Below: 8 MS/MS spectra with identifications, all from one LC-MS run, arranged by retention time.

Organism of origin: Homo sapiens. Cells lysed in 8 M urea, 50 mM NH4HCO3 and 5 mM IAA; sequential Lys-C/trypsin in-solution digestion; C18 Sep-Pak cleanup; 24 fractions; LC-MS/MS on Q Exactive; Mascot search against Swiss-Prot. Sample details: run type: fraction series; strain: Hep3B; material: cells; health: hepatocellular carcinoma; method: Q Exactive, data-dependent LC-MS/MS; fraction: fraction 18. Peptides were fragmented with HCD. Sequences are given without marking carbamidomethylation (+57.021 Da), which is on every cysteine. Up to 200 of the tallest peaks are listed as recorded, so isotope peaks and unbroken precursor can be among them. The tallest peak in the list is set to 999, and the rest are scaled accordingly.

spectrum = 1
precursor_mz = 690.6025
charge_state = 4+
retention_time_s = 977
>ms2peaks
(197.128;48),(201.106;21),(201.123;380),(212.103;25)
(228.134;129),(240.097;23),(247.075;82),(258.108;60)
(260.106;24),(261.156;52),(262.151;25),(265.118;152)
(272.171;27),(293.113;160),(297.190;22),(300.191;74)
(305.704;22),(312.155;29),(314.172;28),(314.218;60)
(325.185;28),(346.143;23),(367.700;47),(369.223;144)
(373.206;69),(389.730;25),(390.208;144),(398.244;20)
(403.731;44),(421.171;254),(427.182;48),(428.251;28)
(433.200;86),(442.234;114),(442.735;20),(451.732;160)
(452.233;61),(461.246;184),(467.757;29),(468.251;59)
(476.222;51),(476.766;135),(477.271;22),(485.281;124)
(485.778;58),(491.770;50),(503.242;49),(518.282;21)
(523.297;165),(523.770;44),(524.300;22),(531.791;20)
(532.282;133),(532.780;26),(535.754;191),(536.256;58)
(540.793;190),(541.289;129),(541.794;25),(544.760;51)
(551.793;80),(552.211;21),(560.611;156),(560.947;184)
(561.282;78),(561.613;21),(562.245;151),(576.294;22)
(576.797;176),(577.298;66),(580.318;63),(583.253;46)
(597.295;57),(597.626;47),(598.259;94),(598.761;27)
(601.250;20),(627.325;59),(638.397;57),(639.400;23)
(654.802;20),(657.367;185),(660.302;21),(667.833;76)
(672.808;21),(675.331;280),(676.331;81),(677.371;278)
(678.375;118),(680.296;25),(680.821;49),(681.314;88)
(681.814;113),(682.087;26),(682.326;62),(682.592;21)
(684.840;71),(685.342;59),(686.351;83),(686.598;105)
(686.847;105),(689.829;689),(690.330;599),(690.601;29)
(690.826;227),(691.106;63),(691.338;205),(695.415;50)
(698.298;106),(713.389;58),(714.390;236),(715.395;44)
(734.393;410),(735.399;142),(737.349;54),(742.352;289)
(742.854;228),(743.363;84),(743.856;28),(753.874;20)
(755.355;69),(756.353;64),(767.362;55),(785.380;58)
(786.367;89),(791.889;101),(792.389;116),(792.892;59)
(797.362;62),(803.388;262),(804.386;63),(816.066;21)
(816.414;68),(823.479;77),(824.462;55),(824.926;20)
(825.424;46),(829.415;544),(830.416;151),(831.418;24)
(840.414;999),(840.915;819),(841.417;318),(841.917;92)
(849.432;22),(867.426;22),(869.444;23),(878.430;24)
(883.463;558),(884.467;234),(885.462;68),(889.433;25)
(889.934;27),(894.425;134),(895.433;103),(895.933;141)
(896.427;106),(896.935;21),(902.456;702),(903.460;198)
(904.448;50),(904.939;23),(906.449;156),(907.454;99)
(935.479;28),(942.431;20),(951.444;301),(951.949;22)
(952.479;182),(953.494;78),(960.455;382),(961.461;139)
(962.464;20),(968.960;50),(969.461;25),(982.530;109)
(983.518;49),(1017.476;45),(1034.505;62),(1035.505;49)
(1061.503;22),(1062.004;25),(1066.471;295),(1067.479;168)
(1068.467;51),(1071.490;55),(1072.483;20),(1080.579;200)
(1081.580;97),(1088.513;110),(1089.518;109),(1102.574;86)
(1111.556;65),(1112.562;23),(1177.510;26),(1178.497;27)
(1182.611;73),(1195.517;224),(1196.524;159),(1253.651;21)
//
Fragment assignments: 373.206 is y3 +PEK; 883.463 is y7; 442.234 is y7^2+; 982.530 is y8 +V; 491.770 is y8^2+; 1182.611 is y10 +AE; 1253.651 is y11 +A; 627.325 is y11^2+; 684.840 is y12^2+ +D; 742.352 is y13^2+ +D; 791.889 is y14^2+ +V; 840.414 is y15^2+ +P; 560.611 is y15^3+; 904.448 is y16^2+ +Q; 968.960 is y17^2+ +E; 1061.503 is y19^2+ +GQ; 816.066 is y22^3+ +PNI; 314.218 is b3 +KGK; 638.397 is b6 +PNI; 695.415 is b7 +G; 823.479 is b8 +Q; 476.766 is b9^2+ +E; 1080.579 is b10 +Q; 540.793 is b10^2+; 753.874 is b14^2+; 889.433 is b17^2+ +AAE; 895.933 is y16-NH3^2+; 960.455 is y17-NH3^2+; 297.190 is b3-NH3; 403.731 is b8-NH3^2+; 467.757 is b9-H2O^2+; 468.251 is b9-NH3^2+; 531.791 is b10-H2O^2+; 532.282 is b10-NH3^2+; 580.318 is b11-H2O^2+; 686.351 is prec-NH3^4+; 690.601 is prec^4+; 258.108 is int. DAA; 312.155 is int. PVD; 325.185 is int. PNI; 427.182 is int. PVDD; 442.735 is y7^2+ isotope; 477.271 is b9^2+ isotope; 532.780 is b10-NH3^2+ isotope; 560.947 is y15^3+ isotope; 561.282 is y15^3+ 2nd isotope; 561.613 is y15^3+ 3rd isotope; 639.400 is b6 isotope; 685.342 is y12^2+ isotope; 686.598 is prec-NH3^4+ isotope; 686.847 is prec-NH3^4+ 2nd isotope; 742.854 is y13^2+ isotope; 792.389 is y14^2+ isotope; 792.892 is y14^2+ 2nd isotope; 840.915 is y15^2+ isotope; 841.417 is y15^2+ 2nd isotope; 841.917 is y15^2+ 3rd isotope; 884.467 is y7 isotope; 889.934 is b17^2+ isotope; 896.427 is y16-NH3^2+ isotope; 896.935 is y16-NH3^2+ 2nd isotope; 969.461 is y17^2+ isotope; 1062.004 is y19^2+ isotope; 1081.580 is b10 isotope
What it could be:
1. KGKPNIGQEQPVDDAAEVPQREPEK: confident, 99%
Modified residues: none | Precursor mass error: -2.8 ppm | Source protein: Protein OS-9 (OS9, Q13438)

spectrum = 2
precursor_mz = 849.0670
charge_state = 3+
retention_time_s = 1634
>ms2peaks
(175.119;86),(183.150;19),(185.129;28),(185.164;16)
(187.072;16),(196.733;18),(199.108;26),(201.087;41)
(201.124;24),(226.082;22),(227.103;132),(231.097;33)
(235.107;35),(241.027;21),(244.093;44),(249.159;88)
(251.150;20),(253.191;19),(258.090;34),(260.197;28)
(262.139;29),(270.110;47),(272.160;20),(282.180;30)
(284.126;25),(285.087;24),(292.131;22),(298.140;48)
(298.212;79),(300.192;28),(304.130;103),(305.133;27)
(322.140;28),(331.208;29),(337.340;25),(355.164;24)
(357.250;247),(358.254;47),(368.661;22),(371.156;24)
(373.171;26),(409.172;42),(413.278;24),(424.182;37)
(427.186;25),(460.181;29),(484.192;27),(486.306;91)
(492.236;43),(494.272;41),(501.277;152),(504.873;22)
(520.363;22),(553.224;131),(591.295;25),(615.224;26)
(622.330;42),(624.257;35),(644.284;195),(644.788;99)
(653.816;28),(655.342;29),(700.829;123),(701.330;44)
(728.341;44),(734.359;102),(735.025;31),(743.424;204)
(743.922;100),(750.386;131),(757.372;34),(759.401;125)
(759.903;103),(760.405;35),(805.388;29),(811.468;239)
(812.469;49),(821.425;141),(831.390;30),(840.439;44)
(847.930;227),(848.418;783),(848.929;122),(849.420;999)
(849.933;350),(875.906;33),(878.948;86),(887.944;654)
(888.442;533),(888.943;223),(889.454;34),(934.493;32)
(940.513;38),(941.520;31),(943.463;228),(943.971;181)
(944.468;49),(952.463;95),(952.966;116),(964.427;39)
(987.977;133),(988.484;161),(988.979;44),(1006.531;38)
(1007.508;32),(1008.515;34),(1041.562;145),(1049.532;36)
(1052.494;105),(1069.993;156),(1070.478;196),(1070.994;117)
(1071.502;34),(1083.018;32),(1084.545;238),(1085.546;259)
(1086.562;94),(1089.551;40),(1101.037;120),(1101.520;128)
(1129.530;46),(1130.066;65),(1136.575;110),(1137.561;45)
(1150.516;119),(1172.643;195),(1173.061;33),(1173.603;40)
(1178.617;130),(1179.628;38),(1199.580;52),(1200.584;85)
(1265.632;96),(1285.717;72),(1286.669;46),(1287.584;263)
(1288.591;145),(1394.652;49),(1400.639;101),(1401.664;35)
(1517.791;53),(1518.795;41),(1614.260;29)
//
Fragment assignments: 175.119 is y1 +R; 486.306 is y4 +PLT; 811.468 is y7 +PVE; 940.513 is y8 +E; 1041.562 is y9 +T; 1178.617 is y10 +H; 1517.791 is y13 +PEL; 759.401 is y13^2+; 887.944 is y15^2+ +PC; 952.463 is y16^2+ +E; 987.977 is y17^2+ +A; 1052.494 is y18^2+ +E; 1101.037 is y19^2+ +P; 1129.530 is y20^2+ +G; 1173.061 is y21^2+ +S; 201.087 is b2 +EA; 750.386 is y13-H2O^2+; 878.948 is y15-H2O^2+; 943.463 is y16-H2O^2+; 1199.580 is y22-H2O^2+; 270.110 is b3-H2O; 424.182 is b5-H2O; 553.224 is b6-H2O; 624.257 is b7-H2O; 284.126 is int. GPE; 298.140 is int. PEA; 355.164 is int. GPEA; 371.156 is int. SGPE; 427.186 is int. PEAE; 759.903 is y13^2+ isotope; 760.405 is y13^2+ 2nd isotope; 812.469 is y7 isotope; 888.442 is y15^2+ isotope; 888.943 is y15^2+ 2nd isotope; 941.520 is y8 isotope; 943.971 is y16-H2O^2+ isotope; 944.468 is y16-H2O^2+ 2nd isotope; 952.966 is y16^2+ isotope; 988.484 is y17^2+ isotope; 988.979 is y17^2+ 2nd isotope; 1179.628 is y10 isotope; 1518.795 is y13 isotope
What it could be:
1. EASGPEAEPCPELHTEPVEPLTR: confident, 99%
Modified residues: only the fixed ones | Precursor mass error: -0.4 ppm | Source protein: WD repeat-containing protein 91 (WDR91, A4D1P6)

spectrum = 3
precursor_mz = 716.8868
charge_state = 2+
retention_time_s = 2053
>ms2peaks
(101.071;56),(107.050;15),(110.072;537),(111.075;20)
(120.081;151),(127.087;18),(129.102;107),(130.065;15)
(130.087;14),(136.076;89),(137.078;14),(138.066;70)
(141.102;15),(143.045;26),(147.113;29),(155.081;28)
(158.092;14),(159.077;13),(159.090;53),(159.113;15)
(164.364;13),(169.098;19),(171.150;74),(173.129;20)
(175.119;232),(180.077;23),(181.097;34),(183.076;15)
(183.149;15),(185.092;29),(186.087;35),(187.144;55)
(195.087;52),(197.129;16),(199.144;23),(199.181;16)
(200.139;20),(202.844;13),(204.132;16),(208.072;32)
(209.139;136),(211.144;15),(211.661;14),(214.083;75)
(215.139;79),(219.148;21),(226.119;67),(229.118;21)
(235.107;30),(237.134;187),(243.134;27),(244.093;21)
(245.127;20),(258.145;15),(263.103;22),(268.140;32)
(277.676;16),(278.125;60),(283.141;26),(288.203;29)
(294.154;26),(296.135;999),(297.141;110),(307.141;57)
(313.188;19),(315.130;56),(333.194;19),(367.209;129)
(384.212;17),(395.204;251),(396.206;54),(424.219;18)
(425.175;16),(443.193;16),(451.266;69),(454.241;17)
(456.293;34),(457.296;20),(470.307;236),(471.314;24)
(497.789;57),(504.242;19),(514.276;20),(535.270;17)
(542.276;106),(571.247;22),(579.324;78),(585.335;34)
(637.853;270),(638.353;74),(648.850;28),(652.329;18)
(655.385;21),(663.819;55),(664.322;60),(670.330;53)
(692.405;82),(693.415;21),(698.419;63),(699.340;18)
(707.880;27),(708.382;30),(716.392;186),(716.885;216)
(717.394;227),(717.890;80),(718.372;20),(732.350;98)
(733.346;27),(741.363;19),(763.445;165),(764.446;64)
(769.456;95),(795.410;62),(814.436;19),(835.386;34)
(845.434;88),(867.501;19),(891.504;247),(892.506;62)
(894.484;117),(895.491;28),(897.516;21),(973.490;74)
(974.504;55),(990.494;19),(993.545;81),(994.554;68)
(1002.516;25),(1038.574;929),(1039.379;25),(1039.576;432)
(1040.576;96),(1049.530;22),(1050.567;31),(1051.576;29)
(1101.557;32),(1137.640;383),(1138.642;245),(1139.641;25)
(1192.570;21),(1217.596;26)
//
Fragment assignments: 175.119 is y1 +R; 288.203 is y2 +L; 451.266 is y3 +Y; 579.324 is y4 +Q; 692.405 is y5 +L; 763.445 is y6 +A; 891.504 is y7 +Q; 1038.574 is y8 +F; 1137.640 is y9 +V; 637.853 is y10^2+ +H; 159.077 is b2 +TG; 296.135 is b3 +H; 395.204 is b4 +V; 542.276 is b5 +F; 670.330 is b6 +Q; 741.363 is b7 +A; 158.092 is y1-NH3; 278.125 is b3-H2O; 268.140 is a3; 367.209 is a4; 514.276 is a5; 707.880 is prec-H2O^2+; 708.382 is prec-NH3^2+; 716.885 is prec^2+; 195.087 is int. GH; 209.139 is int. HV-CO; 237.134 is int. HV; 294.154 is int. GHV; 313.188 is int. QAL; 101.071 is imm. Q; 110.072 is imm. H; 120.081 is imm. F; 136.076 is imm. Y; 111.075 is imm. H isotope; 137.078 is imm. Y isotope; 297.141 is b3 isotope; 396.206 is b4 isotope; 638.353 is y10^2+ isotope; 764.446 is y6 isotope; 892.506 is y7 isotope; 1039.576 is y8 isotope; 1040.576 is y8 2nd isotope; 1138.642 is y9 isotope; 1139.641 is y9 2nd isotope
What it could be:
1. TGHVFQALQYLR: confident, 99%
Modified residues: none | Precursor mass error: -2.3 ppm | Source protein: TATA-binding protein-associated factor 172 (BTAF1, O14981)

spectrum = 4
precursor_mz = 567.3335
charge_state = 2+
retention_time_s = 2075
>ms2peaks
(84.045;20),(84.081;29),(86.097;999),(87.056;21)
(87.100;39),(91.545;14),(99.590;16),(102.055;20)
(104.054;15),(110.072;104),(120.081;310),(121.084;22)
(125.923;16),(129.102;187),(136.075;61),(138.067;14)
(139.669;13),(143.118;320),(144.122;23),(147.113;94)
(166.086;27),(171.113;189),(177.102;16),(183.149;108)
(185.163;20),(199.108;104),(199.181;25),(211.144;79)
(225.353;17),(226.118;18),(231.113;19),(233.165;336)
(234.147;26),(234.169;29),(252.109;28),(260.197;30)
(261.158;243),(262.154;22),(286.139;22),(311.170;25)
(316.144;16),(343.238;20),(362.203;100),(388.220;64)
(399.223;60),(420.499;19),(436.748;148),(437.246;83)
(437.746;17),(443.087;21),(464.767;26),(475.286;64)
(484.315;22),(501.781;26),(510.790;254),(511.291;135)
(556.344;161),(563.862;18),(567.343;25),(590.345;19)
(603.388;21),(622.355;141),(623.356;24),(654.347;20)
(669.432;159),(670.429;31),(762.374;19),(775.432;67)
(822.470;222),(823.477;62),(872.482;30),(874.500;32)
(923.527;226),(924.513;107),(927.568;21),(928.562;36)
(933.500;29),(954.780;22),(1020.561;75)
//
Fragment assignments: 147.113 is y1 +K; 261.158 is y2 +N; 362.203 is y3 +T; 475.286 is y4 +L; 622.355 is y5 +F; 822.470 is y7 +SI; 923.527 is y8 +T; 1020.561 is y9 +P; 510.790 is y9^2+; 211.144 is b2 +LP; 399.223 is b4 +TS; 129.102 is y1-H2O; 501.781 is y9-H2O^2+; 183.149 is a2; 171.113 is int. PT-CO; 199.108 is int. PT; 286.139 is int. PTS; 84.081 is imm. K-NH3; 86.097 is imm. L/I; 87.056 is imm. N; 120.081 is imm. F; 87.100 is imm. L/I isotope; 121.084 is imm. F isotope; 511.291 is y9^2+ isotope; 623.356 is y5 isotope; 823.477 is y7 isotope
What it could be:
1. LPTSIFLTNK: confident, 99%
Modified residues: none | Precursor mass error: +2.9 ppm | Source protein: Protein arginine N-methyltransferase 5 (PRMT5, O14744)

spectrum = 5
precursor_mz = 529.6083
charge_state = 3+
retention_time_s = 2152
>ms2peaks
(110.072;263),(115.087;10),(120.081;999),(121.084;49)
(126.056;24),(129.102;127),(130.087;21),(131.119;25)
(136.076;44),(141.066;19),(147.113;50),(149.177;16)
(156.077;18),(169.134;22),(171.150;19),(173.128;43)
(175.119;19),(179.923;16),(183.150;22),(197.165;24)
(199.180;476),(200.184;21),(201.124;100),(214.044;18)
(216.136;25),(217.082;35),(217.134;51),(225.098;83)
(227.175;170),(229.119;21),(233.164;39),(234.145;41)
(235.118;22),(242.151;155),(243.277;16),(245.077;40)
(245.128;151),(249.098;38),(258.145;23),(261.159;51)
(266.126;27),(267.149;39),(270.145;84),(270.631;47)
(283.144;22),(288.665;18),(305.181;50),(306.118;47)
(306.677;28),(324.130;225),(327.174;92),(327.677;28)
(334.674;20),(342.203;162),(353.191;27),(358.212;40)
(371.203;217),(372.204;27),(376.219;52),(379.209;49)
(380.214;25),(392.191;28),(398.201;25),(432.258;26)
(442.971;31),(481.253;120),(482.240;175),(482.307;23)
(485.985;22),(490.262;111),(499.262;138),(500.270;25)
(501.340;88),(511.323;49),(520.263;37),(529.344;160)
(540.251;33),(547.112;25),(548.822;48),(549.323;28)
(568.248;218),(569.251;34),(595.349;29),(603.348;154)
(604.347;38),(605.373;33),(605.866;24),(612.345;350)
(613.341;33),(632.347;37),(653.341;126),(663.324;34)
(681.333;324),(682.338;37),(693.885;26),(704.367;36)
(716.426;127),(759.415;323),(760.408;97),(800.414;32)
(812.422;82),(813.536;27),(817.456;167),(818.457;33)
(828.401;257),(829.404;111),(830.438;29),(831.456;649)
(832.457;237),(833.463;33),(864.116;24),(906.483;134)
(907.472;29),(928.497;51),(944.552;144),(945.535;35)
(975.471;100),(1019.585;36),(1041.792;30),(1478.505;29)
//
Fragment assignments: 147.113 is y1 +K; 234.145 is y2 +S; 371.203 is y3 +H; 499.262 is y4 +Q; 612.345 is y5 +I; 306.677 is y5^2+; 759.415 is y6 +F; 906.483 is y7 +F; 632.347 is y10^2+ +PFL; 324.130 is b3 +ADH; 568.248 is b5 +PF; 681.333 is b6 +L; 828.401 is b7 +F; 975.471 is b8 +F; 129.102 is y1-H2O; 130.087 is y1-NH3; 216.136 is y2-H2O; 353.191 is y3-H2O; 481.253 is y4-H2O; 482.240 is y4-NH3; 306.118 is b3-H2O; 663.324 is b6-H2O; 653.341 is a6; 217.134 is int. PF-CO; 225.098 is int. HS; 233.164 is int. FL-CO; 235.118 is int. HP; 242.151 is int. IQ; 245.128 is int. PF; 261.159 is int. FL; 266.126 is int. QH; 358.212 is int. PFL; 379.209 is int. IQH; 110.072 is imm. H; 120.081 is imm. F; 121.084 is imm. F isotope; 372.204 is y3 isotope; 380.214 is int. IQH isotope; 500.270 is y4 isotope; 569.251 is b5 isotope; 682.338 is b6 isotope; 829.404 is b7 isotope
What it could be:
1. ADHPFLFFIQHSK: confident, 99%
Modified residues: none | Precursor mass error: -0.7 ppm | Source protein: Serpin B6 (SERPINB6, P35237)

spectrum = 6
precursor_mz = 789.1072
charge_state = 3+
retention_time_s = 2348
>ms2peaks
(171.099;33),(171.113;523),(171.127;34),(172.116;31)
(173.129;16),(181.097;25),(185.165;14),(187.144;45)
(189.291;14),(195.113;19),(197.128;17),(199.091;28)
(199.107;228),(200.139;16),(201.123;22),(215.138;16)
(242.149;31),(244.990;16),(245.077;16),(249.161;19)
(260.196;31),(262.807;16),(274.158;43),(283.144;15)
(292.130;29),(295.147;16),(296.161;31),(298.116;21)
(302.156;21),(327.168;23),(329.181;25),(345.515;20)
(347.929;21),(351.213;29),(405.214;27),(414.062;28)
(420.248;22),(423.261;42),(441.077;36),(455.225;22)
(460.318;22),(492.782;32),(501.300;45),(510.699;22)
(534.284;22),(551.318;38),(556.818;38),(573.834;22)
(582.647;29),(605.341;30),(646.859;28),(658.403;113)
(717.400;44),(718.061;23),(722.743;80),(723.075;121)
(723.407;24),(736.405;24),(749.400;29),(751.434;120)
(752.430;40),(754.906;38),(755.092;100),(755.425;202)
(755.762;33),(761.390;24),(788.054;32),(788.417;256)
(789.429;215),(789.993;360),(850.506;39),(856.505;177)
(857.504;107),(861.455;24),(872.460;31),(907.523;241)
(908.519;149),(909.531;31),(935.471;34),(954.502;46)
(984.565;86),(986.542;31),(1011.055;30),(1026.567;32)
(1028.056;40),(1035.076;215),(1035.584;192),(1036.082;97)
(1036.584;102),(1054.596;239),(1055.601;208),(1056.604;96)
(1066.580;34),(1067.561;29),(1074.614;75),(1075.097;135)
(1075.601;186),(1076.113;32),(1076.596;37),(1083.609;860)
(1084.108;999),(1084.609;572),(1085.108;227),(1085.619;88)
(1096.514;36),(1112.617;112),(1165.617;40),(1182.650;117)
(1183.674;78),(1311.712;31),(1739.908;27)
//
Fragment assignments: 260.196 is y2 +LK; 423.261 is y3 +Y; 551.318 is y4 +Q; 751.434 is y6 +SL; 850.506 is y7 +V; 907.523 is y8 +G; 754.906 is y13^2+; 986.542 is y17^2+; 1035.076 is y18^2+ +P; 1083.609 is y19^2+ +P; 722.743 is y19^3+; 755.092 is y20^3+ +P; 199.107 is b2 +TP; 296.161 is b3 +P; 856.505 is b8; 1054.596 is b10 +PT; 1182.650 is b11 +Q; 534.284 is y4-NH3; 1026.567 is y18-NH3^2+; 1074.614 is y19-H2O^2+; 1075.097 is y19-NH3^2+; 181.097 is b2-H2O; 420.248 is b8-NH3^2+; 1165.617 is b11-NH3; 646.859 is b12-H2O^2+; 749.400 is b14-NH3^2+; 171.113 is a2; 173.129 is int. SL-CO; 195.113 is int. PP; 201.123 is int. SL; 242.149 is int. LQ; 292.130 is int. QY; 327.168 is int. PTQ; 329.181 is int. SLQ; 351.213 is int. PPR; 405.214 is int. LQY; 455.225 is int. PTQQ; 658.403 is int. PPRPPL; 172.116 is a2 isotope; 723.075 is y19^3+ isotope; 723.407 is y19^3+ 2nd isotope; 755.425 is y20^3+ isotope; 755.762 is y20^3+ 2nd isotope; 857.504 is b8 isotope; 908.519 is y8 isotope; 1035.584 is y18^2+ isotope; 1036.082 is y18^2+ 2nd isotope; 1036.584 is y18^2+ 3rd isotope; 1055.601 is b10 isotope; 1056.604 is b10 2nd isotope; 1075.601 is y19-NH3^2+ isotope; 1084.108 is y19^2+ isotope; 1084.609 is y19^2+ 2nd isotope; 1085.108 is y19^2+ 3rd isotope
What it could be:
1. TPPPRPPLPTQQFGVSLQYLK at M+1: fairly confident, 90%
Modified residues: none | Source protein: Rho GTPase-activating protein 8 (ARHGAP8, P85298)

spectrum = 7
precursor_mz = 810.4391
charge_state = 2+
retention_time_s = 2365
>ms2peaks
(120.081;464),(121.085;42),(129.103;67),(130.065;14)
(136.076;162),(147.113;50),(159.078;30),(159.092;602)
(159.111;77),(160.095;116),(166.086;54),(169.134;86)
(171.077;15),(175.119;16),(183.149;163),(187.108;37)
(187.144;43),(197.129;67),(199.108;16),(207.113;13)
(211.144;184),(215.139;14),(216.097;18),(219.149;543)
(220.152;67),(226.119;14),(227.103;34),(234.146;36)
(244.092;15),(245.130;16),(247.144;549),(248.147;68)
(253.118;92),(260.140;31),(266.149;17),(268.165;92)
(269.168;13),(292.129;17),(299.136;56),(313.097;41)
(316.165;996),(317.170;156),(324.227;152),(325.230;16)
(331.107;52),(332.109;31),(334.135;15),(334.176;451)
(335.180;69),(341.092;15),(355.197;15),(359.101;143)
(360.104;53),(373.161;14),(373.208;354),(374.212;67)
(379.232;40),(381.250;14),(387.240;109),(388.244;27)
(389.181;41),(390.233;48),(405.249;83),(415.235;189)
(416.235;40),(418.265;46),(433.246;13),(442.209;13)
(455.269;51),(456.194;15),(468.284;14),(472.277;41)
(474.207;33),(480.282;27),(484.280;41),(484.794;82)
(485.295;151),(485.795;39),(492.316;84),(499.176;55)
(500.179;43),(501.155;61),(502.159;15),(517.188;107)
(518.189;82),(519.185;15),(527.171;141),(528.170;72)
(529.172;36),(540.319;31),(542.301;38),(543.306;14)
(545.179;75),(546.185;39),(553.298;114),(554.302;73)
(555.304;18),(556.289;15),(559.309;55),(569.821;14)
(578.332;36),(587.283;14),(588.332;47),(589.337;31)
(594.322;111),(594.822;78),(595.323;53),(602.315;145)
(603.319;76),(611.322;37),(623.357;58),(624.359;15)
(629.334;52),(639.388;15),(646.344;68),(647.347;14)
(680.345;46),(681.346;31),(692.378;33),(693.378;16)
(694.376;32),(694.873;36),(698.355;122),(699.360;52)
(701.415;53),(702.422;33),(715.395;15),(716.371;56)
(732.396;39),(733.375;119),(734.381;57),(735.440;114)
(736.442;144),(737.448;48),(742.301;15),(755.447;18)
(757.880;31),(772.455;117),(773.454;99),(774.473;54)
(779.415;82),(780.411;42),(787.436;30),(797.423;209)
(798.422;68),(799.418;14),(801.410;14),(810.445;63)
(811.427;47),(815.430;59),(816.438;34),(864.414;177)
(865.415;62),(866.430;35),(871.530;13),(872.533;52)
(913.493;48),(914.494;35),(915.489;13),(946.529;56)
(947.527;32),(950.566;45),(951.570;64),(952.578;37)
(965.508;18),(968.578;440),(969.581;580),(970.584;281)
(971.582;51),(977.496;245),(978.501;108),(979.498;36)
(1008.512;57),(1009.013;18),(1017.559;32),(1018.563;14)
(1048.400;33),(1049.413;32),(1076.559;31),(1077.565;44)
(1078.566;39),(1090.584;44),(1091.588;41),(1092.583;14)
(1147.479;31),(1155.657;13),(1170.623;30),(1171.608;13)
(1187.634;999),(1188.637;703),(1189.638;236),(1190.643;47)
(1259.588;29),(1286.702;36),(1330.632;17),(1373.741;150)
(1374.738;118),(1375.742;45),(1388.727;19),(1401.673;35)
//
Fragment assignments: 147.113 is y1 +K; 373.208 is y3 +PE; 472.277 is y4 +V; 559.309 is y5 +S; 646.344 is y6 +S; 733.375 is y7 +S; 864.414 is y8 +M; 977.496 is y9 +I; 1090.584 is y10 +I; 1187.634 is y11 +P; 594.322 is y11^2+; 1286.702 is y12 +V; 1373.741 is y13 +S; 247.144 is b2 +FV; 334.176 is b3 +S; 433.246 is b4 +V; 129.103 is y1-H2O; 355.197 is y3-H2O; 316.165 is b3-H2O; 415.235 is b4-H2O; 219.149 is a2; 405.249 is a4; 810.445 is prec^2+; 159.111 is int. VS-CO; 169.134 is int. VP-CO; 183.149 is int. PI-CO; 187.108 is int. VS; 197.129 is int. VP; 199.108 is int. PE-CO; 211.144 is int. PI; 227.103 is int. PE; 245.130 is int. IM; 324.227 is int. PII; 455.269 is int. PIIM; 542.301 is int. PIIMS; 629.334 is int. PIIMSS; 120.081 is imm. F; 121.085 is imm. F isotope; 220.152 is a2 isotope; 248.147 is b2 isotope; 317.170 is b3-H2O isotope; 325.230 is int. PII isotope; 335.180 is b3 isotope; 374.212 is y3 isotope; 416.235 is b4-H2O isotope; 543.306 is int. PIIMS isotope; 594.822 is y11^2+ isotope; 595.323 is y11^2+ 2nd isotope; 647.347 is y6 isotope; 734.381 is y7 isotope; 865.415 is y8 isotope; 978.501 is y9 isotope; 979.498 is y9 2nd isotope; 1091.588 is y10 isotope; 1092.583 is y10 2nd isotope; 1188.637 is y11 isotope; 1189.638 is y11 2nd isotope; 1190.643 is y11 3rd isotope; 1374.738 is y13 isotope; 1375.742 is y13 2nd isotope
What it could be:
1. FVSVPIIMSSSVPEK: confident, 99%
Modified residues: none | Precursor mass error: -0.2 ppm | Source protein: NEDD4-binding protein 2 (N4BP2, Q86UW6)

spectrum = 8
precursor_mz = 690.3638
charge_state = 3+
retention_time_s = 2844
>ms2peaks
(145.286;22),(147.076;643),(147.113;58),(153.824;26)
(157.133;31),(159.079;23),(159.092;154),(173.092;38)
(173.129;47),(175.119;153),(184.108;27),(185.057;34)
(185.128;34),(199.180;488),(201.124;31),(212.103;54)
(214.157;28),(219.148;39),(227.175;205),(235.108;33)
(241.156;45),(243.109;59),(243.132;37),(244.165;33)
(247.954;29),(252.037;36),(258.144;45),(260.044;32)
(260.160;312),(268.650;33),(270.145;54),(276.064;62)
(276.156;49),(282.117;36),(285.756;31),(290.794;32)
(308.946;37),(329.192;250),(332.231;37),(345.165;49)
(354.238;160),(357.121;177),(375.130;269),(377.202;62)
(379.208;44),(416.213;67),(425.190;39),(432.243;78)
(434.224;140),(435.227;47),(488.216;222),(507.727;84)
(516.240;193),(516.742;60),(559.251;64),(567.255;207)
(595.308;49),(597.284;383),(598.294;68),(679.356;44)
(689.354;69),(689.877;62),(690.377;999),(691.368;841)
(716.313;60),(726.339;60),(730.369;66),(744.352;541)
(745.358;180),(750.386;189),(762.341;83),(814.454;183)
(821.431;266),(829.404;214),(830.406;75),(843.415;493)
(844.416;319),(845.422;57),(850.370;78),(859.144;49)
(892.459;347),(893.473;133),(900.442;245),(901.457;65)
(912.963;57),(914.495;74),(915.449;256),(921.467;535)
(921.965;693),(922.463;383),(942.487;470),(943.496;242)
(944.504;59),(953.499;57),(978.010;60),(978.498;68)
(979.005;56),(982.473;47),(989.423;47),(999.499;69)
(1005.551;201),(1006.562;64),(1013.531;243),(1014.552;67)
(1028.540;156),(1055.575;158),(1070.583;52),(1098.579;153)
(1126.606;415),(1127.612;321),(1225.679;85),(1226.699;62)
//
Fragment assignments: 147.113 is y1 +K; 276.156 is y2 +E; 377.202 is y3 +T; 434.224 is y4 +G; 597.284 is y5 +Y; 744.352 is y6 +F; 843.415 is y7 +V; 942.487 is y8 +V; 1013.531 is y9 +A; 1126.606 is y10 +L; 900.442 is y16^2+; 258.144 is y2-H2O; 416.213 is y4-H2O; 726.339 is y6-H2O; 953.499 is b17-NH3^2+; 435.227 is y4 isotope; 745.358 is y6 isotope; 844.416 is y7 isotope; 845.422 is y7 2nd isotope; 943.496 is y8 isotope; 944.504 is y8 2nd isotope; 1127.612 is y10 isotope
What it could be:
1. [Carbamyl]-IISSDRDLLAVVFYGTEK: fairly confident, 90%
Modified residues: carbamylation on the N-terminus | Precursor mass error: -7.0 ppm | Source protein: X-ray repair cross-complementing protein 6 (XRCC6, P12956)